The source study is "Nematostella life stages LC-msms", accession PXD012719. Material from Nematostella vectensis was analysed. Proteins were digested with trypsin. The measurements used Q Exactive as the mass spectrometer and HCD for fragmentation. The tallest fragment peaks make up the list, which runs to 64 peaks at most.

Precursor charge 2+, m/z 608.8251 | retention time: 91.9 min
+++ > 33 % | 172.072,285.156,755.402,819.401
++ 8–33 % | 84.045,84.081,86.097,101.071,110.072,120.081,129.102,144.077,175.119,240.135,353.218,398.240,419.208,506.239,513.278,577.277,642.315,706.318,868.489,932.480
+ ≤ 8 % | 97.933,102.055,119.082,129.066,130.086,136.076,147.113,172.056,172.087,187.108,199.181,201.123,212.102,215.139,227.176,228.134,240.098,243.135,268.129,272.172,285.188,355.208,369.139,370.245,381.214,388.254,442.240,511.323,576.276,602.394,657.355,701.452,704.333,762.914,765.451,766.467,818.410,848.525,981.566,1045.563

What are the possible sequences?
1. (carb)-QLIIEASPM(ox)R, good

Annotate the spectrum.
{"84.045": "imm E-H2O", "86.097": "imm L/I", "101.071": "imm Q", "102.055": "imm E", "144.077": "a1", "172.072": "b1", "175.119": "y1", "199.181": "LI-CO internal", "215.139": "IE-CO internal", "227.176": "LI internal", "243.135": "IE internal", "268.129": "b2-NH3", "285.156": "b2", "355.208": "y3-CH4SO", "370.245": "a3", "381.214": "b3-NH3", "398.240": "b3", "419.208": "y3", "442.240": "y4-CH4SO", "506.239": "y4", "511.323": "b4", "513.278": "y5-CH4SO", "577.277": "y5", "642.315": "y6-CH4SO", "706.318": "y6", "755.402": "y7-CH4SO", "819.401": "y7", "868.489": "y8-CH4SO", "932.480": "y8", "981.566": "y9-CH4SO", "1045.563": "y9"}

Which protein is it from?
Vitellogenin (NEMVEDRAFT_v1g205229, A7S177), residues 1163 to 1172.